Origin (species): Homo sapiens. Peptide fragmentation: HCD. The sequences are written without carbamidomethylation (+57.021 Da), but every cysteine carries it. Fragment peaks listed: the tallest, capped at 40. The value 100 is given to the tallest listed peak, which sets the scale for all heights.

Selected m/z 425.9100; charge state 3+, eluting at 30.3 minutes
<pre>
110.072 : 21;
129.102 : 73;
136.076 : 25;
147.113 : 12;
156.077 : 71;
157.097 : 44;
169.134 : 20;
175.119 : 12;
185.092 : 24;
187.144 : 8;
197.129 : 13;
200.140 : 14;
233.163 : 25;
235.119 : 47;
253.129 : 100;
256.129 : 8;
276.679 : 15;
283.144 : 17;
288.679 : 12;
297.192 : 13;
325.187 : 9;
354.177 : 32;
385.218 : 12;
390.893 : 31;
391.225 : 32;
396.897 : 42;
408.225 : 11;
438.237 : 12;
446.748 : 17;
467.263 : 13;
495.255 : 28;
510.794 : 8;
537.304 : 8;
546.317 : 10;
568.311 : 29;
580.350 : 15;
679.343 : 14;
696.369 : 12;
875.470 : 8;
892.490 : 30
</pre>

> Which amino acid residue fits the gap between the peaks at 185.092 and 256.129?
gap=71.037; residue=alanine (A); residue mass=71.037

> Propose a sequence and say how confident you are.
SPAKPVQTITPH
Match confidence: 90%
Also possible: none found

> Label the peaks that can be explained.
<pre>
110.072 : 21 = imm. H;
129.102 : 73 = n/a;
136.076 : 25 = n/a;
147.113 : 12 = n/a;
156.077 : 71 = y1;
157.097 : 44 = a2;
169.134 : 20 = PV-CO internal;
175.119 : 12 = n/a;
185.092 : 24 = b2;
187.144 : 8 = n/a;
197.129 : 13 = PV internal;
200.140 : 14 = AK internal;
233.163 : 25 = n/a;
235.119 : 47 = y2-H2O;
253.129 : 100 = y2;
256.129 : 8 = b3;
276.679 : 15 = n/a;
283.144 : 17 = n/a;
288.679 : 12 = n/a;
297.192 : 13 = PAK internal;
325.187 : 9 = PVQ internal;
354.177 : 32 = y3;
385.218 : 12 = n/a;
390.893 : 31 = n/a;
391.225 : 32 = n/a;
396.897 : 42 = y11³⁺;
408.225 : 11 = n/a;
438.237 : 12 = y8-NH3²⁺;
446.748 : 17 = y8²⁺;
467.263 : 13 = y4;
495.255 : 28 = n/a;
510.794 : 8 = y9²⁺;
537.304 : 8 = y10-H2O²⁺;
546.317 : 10 = y10²⁺;
568.311 : 29 = y5;
580.350 : 15 = b6;
679.343 : 14 = y6-NH3;
696.369 : 12 = y6;
875.470 : 8 = y8-NH3;
892.490 : 30 = y8
</pre>